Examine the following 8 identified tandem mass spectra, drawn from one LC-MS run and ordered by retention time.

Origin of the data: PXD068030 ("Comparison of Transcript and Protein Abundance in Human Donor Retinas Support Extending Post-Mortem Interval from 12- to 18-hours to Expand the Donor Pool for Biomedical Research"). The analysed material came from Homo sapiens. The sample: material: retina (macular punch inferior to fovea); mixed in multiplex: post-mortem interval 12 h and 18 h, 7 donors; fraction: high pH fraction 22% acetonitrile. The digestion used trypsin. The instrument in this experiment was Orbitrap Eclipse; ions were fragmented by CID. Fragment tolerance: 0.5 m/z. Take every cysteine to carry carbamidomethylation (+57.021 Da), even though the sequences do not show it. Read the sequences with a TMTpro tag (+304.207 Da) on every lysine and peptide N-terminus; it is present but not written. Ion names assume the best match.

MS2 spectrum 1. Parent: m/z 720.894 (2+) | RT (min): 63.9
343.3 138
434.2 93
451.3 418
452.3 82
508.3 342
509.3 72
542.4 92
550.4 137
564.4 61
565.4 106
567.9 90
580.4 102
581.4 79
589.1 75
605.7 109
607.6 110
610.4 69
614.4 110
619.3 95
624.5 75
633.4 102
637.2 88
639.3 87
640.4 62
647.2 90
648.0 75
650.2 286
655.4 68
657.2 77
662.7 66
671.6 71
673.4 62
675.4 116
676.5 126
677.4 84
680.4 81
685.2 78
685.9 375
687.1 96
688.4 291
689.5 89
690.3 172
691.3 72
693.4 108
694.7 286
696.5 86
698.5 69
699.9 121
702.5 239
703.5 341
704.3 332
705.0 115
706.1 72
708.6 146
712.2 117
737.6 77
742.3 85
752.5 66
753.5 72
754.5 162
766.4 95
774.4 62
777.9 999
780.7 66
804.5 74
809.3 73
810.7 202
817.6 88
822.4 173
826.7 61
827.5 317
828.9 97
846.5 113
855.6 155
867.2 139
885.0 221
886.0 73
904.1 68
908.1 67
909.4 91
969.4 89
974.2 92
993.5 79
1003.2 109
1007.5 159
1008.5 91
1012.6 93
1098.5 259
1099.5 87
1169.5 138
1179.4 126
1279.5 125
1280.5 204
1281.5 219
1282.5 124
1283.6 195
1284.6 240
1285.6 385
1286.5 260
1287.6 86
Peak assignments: 343.3 = y3 +APR, 619.3 = y5 +FE, 766.4 = y6 +F, 1007.5 = y8 +QL, 434.2 = b1 +E, 675.4 = b3 +QL, 822.4 = b4 +F, 969.4 = b5 +F, 1098.5 = b6 +E, 1169.5 = b7 +A, 657.2 = b3-H2O, 804.5 = b4-H2O, 1008.5 = y8 M+1, 1099.5 = b6 M+1
Top hit: EQLFFEAPR
How sure: 90%
Chemical formula: C61[13C]7H102N14[15N]2O18
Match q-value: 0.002
Residues the ladder does not order: Q2-L3, P8-R9

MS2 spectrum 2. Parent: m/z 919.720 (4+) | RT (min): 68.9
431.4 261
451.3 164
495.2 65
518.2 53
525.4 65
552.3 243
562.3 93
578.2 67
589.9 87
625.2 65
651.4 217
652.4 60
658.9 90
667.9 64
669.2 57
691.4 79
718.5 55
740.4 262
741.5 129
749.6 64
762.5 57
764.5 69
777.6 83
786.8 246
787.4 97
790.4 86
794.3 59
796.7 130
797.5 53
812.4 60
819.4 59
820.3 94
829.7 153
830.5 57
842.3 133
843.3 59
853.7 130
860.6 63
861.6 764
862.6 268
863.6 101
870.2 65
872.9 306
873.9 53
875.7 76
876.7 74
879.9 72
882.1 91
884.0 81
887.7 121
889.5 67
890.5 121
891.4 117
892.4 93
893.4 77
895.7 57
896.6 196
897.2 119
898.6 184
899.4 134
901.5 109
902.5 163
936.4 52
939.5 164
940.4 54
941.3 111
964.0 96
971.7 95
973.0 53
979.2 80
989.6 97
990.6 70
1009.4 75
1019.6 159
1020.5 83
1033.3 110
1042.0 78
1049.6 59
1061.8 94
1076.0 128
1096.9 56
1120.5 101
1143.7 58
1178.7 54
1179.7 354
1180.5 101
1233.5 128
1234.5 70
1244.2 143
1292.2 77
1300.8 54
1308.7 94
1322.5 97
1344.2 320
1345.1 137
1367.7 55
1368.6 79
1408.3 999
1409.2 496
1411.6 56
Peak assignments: 451.3 = y1 +K, 552.3 = y2 +T, 651.4 = y3 +V, 764.5 = y4 +I, 861.6 = y5 +P, 431.4 = y5(2+), 989.6 = y6 +Q, 1061.8 = y13(2+), 890.5 = b4, 1233.5 = b7 +DEV, 1179.7 = b14(2+), 1244.2 = b15(2+) +E, 1308.7 = b16(2+) +E, 1344.2 = b17(2+) +A, 1408.3 = b18(2+) +Q, 1300.8 = y9-H2O, 562.3 = b2-H2O, 842.3 = b11(2+) or y17-H2O(3+), 652.4 = y3 M+1, 862.6 = y5 M+1, 990.6 = y6 M+1, 1234.5 = b7 M+1
Top hit: CDYM[Oxidation]DEVTYGELEKEEAQPIVTK
How sure: 99%
Chemical formula: C142[13C]21H258N30[15N]6O54S2
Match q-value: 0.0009
Residues the ladder does not order: C1-M4, D5-V7, T8-G10, E11-K14

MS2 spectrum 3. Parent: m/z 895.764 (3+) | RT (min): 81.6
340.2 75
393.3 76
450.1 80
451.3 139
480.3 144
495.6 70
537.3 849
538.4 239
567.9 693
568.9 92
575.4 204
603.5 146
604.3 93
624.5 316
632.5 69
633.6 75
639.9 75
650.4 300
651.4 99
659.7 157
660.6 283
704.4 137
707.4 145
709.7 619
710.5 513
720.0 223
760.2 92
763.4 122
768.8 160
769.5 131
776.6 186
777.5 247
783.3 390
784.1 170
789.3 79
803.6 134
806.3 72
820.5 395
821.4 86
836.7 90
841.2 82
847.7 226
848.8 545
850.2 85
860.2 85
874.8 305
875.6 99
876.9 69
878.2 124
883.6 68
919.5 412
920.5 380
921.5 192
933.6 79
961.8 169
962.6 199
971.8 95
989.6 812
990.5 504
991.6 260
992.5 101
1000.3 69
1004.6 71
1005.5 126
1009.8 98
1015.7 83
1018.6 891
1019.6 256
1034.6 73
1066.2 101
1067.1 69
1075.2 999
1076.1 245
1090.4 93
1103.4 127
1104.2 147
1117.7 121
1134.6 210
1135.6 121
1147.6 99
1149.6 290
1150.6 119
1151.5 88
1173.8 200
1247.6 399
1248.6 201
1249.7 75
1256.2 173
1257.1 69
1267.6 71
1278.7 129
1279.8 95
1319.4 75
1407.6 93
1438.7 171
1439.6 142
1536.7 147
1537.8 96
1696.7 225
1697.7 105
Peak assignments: 393.3 = y3 +AFR, 480.3 = y4 +S, 537.3 = y5 +G, 650.4 = y6 +L, 763.4 = y7 +L, 989.6 = y9 +PE, 495.6 = y9(2+), 1149.6 = y10 +C, 575.4 = y10(2+), 1278.7 = y11 +E, 639.9 = y11(2+), 1438.7 = y12 +C, 720.0 = y12(2+), 776.6 = y13(2+) +L, 841.2 = y14(2+) +E, 933.6 = y16(2+) +AN, 707.4 = b3 +CNQ, 820.5 = b4 +I, 1005.5 = b6 +AN, 1134.6 = b7 +E, 567.9 = b7(2+), 1247.6 = b8 +L, 624.5 = b8(2+), 1407.6 = b9 +C, 1536.7 = b10 +E, 1696.7 = b11 +C, 848.8 = b11(2+), 1018.6 = b14(2+) +PEL, 1075.2 = b15(2+) +L, 1256.2 = b19(2+), 1066.2 = b15-H2O(2+), 538.4 = y5 M+1, 651.4 = y6 M+1, 821.4 = b4 M+1, 990.5 = y9 M+1, 1135.6 = b7 M+1, 1150.6 = y10 M+1, 1248.6 = b8 M+1, 1279.8 = y11 M+1, 1439.6 = y12 M+1, 1537.8 = b10 M+1, 1697.7 = b11 M+1
Top hit: CNQIANELCECPELLGSAFR
How sure: 99%
Chemical formula: C106[13C]7H182N30[15N]2O37S3
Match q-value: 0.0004
Residues the ladder does not order: C1-Q3, A5-N6, P12-E13, A18-F19

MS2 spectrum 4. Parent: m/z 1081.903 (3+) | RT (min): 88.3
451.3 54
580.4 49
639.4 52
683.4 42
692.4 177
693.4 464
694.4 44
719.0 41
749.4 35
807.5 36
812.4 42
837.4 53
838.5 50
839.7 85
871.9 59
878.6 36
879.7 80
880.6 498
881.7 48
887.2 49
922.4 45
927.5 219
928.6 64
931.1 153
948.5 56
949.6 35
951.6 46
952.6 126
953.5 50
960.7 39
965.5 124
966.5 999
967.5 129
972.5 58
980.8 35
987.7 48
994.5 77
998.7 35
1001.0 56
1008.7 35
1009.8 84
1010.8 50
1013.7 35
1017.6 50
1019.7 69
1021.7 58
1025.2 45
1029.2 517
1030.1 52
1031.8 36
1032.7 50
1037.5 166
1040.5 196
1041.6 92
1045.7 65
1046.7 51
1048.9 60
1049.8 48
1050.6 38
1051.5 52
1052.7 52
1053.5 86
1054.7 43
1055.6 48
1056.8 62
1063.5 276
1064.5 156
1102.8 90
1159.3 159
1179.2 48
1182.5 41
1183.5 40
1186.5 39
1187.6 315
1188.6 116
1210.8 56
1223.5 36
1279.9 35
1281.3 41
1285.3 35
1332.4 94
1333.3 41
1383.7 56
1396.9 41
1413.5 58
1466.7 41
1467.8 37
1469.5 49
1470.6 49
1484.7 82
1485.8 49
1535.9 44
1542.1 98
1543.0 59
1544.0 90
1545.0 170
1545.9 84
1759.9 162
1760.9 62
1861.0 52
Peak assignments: 451.3 = y1 +K, 580.4 = y2 +E, 1759.9 = y12, 880.6 = y12(2+), 1861.0 = y13 +T, 931.1 = y13(2+), 980.8 = y14(2+) +V, 1029.2 = y15(2+) +P, 1102.8 = y16(2+) +F, 1159.3 = y17(2+) +I, 1281.3 = y19(2+) +ED, 683.4 = b3 +NYT, 812.4 = b4 +E, 927.5 = b5 +D, 1040.5 = b6 +I, 1187.6 = b7 +F, 1383.7 = b9 +PV, 692.4 = b9(2+), 1484.7 = b10 +T, 839.7 = b12(2+) +PP, 928.6 = b5 M+1, 1041.6 = b6 M+1, 1188.6 = b7 M+1, 1485.8 = b10 M+1, 1760.9 = y12 M+1
Top hit: NYTEDIFPVTPPELEETIRDEK
How sure: 99%
Chemical formula: C133[13C]14H229N29[15N]4O48
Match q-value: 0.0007
Residues the ladder does not order: N1-T3, E13-D20

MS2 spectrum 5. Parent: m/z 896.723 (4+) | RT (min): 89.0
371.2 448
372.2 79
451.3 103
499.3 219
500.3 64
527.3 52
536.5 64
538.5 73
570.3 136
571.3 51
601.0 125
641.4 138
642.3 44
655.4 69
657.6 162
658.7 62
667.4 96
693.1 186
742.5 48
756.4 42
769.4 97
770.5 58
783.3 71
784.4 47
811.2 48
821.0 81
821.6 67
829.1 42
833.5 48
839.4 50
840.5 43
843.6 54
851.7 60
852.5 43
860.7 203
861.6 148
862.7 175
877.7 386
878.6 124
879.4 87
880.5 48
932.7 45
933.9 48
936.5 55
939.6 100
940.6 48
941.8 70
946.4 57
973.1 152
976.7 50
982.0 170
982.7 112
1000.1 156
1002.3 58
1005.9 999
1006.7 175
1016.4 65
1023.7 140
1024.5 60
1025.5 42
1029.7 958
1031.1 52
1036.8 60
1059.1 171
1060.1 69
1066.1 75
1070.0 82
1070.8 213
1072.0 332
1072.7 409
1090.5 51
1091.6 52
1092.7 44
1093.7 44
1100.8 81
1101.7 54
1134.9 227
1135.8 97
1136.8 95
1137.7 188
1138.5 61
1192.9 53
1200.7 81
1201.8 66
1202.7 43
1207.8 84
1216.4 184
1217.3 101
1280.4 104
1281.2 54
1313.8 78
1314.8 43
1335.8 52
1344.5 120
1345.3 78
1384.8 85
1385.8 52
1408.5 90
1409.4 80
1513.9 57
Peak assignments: 371.2 = y3 +PVR, 499.3 = y4 +Q, 570.3 = y5 +A, 641.4 = y6 +A, 769.4 = y7 +Q, 1100.8 = y18(2+), 742.5 = b5, 843.6 = b6 +T, 1200.7 = b9 +DLE, 601.0 = b9(2+), 657.6 = b10(2+) +L, 1384.8 = b11 +A, 693.1 = b11(2+), 821.0 = b13(2+) +QQ, 877.7 = b14(2+) +L, 1005.9 = b16(2+) +QQ, 1070.0 = b17(2+) +E, 1134.9 = b18(2+) +E, 1216.4 = b19(2+) +Y, 1280.4 = b20(2+) +Q, 1344.5 = b21(2+) +Q, 1408.5 = b22(2+) +Q, 372.2 = y3 M+1, 500.3 = y4 M+1, 571.3 = y5 M+1, 642.3 = y6 M+1, 770.5 = y7 M+1, 1201.8 = b9 M+1, 1385.8 = b11 M+1
Top hit: GPLGLTDLELAQQLQQEEYQQQQAAQPVR
How sure: 99%
Chemical formula: C149[13C]7H252N42[15N]2O52
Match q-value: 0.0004
Residues the ladder does not order: G1-L5, D7-E9, P27-R29

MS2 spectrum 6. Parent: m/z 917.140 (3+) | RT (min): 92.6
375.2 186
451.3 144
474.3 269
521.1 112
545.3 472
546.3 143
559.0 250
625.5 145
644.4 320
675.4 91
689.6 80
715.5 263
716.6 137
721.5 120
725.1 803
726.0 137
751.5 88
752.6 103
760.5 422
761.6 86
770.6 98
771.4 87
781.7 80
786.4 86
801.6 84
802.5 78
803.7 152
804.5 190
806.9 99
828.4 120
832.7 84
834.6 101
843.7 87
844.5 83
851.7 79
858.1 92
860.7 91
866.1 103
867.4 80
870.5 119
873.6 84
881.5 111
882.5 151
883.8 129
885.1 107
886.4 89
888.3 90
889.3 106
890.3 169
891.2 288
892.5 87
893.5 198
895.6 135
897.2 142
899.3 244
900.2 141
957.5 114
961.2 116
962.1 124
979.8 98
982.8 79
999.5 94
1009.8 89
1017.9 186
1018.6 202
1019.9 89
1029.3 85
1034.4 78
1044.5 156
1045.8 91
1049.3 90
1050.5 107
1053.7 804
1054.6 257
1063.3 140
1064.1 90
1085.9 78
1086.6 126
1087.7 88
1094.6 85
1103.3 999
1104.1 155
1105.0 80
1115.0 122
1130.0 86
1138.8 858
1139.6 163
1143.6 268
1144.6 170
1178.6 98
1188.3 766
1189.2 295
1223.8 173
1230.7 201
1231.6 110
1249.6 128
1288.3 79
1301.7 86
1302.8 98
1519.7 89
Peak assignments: 375.2 = y3 +AER, 474.3 = y4 +V, 545.3 = y5 +A, 644.4 = y6 +V, 715.5 = y7 +A, 828.4 = y8 +L, 957.5 = y9 +E, 1086.6 = y10 +E, 1143.6 = y11 +G, 1230.7 = y12 +S, 1301.7 = y13 +A, 675.4 = b3 +ELQ, 1050.5 = b6 +EM[Oxidation]V, 1178.6 = b7 +Q, 1249.6 = b8 +A, 689.6 = b9(2+) +Q, 725.1 = b10(2+) +A, 760.5 = b11(2+) +A, 832.7 = b13(2+) +SG, 897.2 = b14(2+) +E, 1053.7 = b17(2+) +ELA, 1103.3 = b18(2+) +V, 1138.8 = b19(2+) +A, 1188.3 = b20(2+) +V, 1223.8 = b21(2+) +A, 1288.3 = b22(2+) +E, 786.4 = y16(2+) or b4-H2O, 546.3 = y5 M+1, 716.6 = y7 M+1, 1087.7 = y10 M+1, 1144.6 = y11 M+1, 1231.6 = y12 M+1
Top hit: ELQEM[Oxidation]VQAQAASGEELAVAVAER
How sure: 99%
Chemical formula: C109[13C]7H194N30[15N]2O42S
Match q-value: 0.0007
Residues the ladder does not order: E1-Q3, E4-V6

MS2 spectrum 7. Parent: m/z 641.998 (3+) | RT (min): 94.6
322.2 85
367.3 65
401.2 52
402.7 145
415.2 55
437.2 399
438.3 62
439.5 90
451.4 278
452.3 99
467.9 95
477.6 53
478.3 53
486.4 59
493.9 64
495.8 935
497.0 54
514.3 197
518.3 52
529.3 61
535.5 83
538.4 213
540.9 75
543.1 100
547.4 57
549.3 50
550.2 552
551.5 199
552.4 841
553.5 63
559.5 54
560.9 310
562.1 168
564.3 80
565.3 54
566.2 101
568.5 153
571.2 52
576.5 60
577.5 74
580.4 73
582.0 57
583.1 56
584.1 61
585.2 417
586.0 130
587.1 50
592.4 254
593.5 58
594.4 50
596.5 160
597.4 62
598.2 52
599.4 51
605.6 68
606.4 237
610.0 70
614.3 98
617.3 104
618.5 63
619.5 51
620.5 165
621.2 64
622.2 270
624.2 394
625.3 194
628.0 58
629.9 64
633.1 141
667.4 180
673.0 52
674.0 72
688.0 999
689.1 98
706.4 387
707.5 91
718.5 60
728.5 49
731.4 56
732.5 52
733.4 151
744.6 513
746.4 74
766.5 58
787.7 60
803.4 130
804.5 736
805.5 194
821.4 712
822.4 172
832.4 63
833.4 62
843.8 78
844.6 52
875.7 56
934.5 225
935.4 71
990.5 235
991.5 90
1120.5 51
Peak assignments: 322.2 = y2 +M[Oxidation]R, 437.2 = y3 +D, 550.2 = y4 +L, 706.4 = y6 +GV, 821.4 = y7 +D, 934.5 = y8 +I, 467.9 = y8(2+), 1120.5 = y9 +W, 560.9 = y9(2+), 596.5 = y10(2+) +A, 620.5 = b3 +DAE, 733.4 = b4 +L, 804.5 = b5 +A, 990.5 = b6 +W, 495.8 = b6(2+), 552.4 = b7(2+) +I, 688.0 = b10(2+) +DGV, 744.6 = b11(2+) +L, 438.3 = y3 M+1, 707.5 = y6 M+1, 805.5 = b5 M+1, 822.4 = y7 M+1, 935.4 = y8 M+1, 991.5 = b6 M+1
Top hit: DAELAWIDGVLDM[Oxidation]R
How sure: 99%
Chemical formula: C78[13C]7H135N19[15N]2O27S
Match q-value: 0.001
Residues the ladder does not order: D1-E3, G9-V10, M13-R14

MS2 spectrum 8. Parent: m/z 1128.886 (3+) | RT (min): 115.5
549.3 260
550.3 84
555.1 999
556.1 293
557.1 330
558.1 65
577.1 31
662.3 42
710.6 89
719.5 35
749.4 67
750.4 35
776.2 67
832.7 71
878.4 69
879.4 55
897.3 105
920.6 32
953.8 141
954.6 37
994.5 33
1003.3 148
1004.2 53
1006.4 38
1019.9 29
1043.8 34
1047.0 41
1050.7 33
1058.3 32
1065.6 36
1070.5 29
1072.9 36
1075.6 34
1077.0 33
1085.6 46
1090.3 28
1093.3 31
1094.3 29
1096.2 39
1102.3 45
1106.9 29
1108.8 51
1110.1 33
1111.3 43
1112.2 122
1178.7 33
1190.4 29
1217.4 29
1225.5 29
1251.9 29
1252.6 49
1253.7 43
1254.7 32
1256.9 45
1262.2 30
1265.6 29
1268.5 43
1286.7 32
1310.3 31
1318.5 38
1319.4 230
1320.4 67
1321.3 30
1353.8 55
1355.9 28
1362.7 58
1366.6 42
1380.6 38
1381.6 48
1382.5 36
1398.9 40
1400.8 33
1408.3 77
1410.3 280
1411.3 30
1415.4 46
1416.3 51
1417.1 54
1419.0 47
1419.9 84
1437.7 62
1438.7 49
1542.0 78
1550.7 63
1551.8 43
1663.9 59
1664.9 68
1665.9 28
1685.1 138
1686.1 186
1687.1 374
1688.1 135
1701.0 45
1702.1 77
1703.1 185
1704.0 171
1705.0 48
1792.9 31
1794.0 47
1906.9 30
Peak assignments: 549.3 = y4, 662.3 = y5 +I, 749.4 = y6 +S, 878.4 = y7 +E, 1006.4 = y8 +Q, 1252.6 = y10 +DM, 1380.6 = y11 +Q, 920.6 = b5, 1265.6 = b8 +EES, 1366.6 = b9 +T, 1437.7 = b10 +A, 1550.7 = b11 +L, 1663.9 = b12 +L, 1792.9 = b13 +E, 897.3 = b13(2+), 953.8 = b14(2+) +L, 1003.3 = b15(2+) +V, 550.3 = y4 M+1, 750.4 = y6 M+1, 1253.7 = y10 M+1, 1438.7 = b10 M+1, 1551.8 = b11 M+1, 1664.9 = b12 M+1
Top hit: DLCQVEESTALLELVQDMQESINMER
How sure: 90%
Chemical formula: C134[13C]7H235N35[15N]2O52S3
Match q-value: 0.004
Residues the ladder does not order: D1-V5, E6-S8, D17-M18, N23-R26